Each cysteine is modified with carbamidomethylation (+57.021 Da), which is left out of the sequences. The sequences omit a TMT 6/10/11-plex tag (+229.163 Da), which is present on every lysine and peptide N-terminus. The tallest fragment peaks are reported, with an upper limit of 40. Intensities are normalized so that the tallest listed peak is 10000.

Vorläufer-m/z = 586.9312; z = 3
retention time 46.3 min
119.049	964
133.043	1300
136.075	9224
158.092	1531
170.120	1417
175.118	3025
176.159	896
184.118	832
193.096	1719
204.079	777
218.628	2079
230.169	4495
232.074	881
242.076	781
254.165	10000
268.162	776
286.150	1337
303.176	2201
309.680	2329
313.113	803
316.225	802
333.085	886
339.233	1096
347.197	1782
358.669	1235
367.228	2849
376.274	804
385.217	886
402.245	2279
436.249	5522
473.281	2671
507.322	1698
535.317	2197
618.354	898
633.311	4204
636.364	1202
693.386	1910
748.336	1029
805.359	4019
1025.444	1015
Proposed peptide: HS(+79.97)VTGYGDCAVGAR
Confidence: 99%
Other candidates: none close
PTMs: phosphorylation on S2; Chemical formula: C67[13C]4H113N21[15N]O26PS; Mass error: -2.4 ppm; Bonds covered: 9 of 13; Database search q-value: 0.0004; From protein: LIM domain-containing protein ajuba (AJUBA, Q96IF1); Taxon: Homo sapiens; Neutral mass: 1757.772 Da; Order not fixed by the main ion series: S2-T4, G5-Y6, G12-A13
Matched peaks:
m/z 133.043: imm C(cam)
m/z 136.075: imm Y
m/z 158.092: y1-NH3
m/z 175.118: y1
m/z 184.118: b1(2+)
m/z 204.079: int(CA-CO)
m/z 218.628: b2-H3PO4(2+)
m/z 230.169: intact tag
m/z 232.074: int(CA)
m/z 268.162: b3-H3PO4(2+)
m/z 286.150: y3-NH3
m/z 303.176: y3
m/z 333.085: int(GDC)
m/z 339.233: a1
m/z 347.197: b5-H3PO4(2+)
m/z 358.669: b4-H2O(2+)
m/z 367.228: b1
m/z 385.217: y4-NH3
m/z 402.245: y4
m/z 436.249: b2-H3PO4
m/z 473.281: y5
m/z 535.317: b3-H3PO4
m/z 633.311: y6
m/z 636.364: b4-H3PO4
m/z 693.386: b5-H3PO4
m/z 748.336: y7
m/z 805.359: y8
m/z 1025.444: y10

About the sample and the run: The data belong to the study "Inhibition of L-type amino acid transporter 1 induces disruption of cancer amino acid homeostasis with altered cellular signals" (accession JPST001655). In terms of species, the sample is from Homo sapiens. Experimental condition: material: biliary tract cancer cells; strain: KKU-055; time: 30 min; extract: Fe(III)-IMAC phosphopeptide enrichment. Proteins were subjected to digestion with trypsin. Tandem mass spectra were obtained on Q Exactive.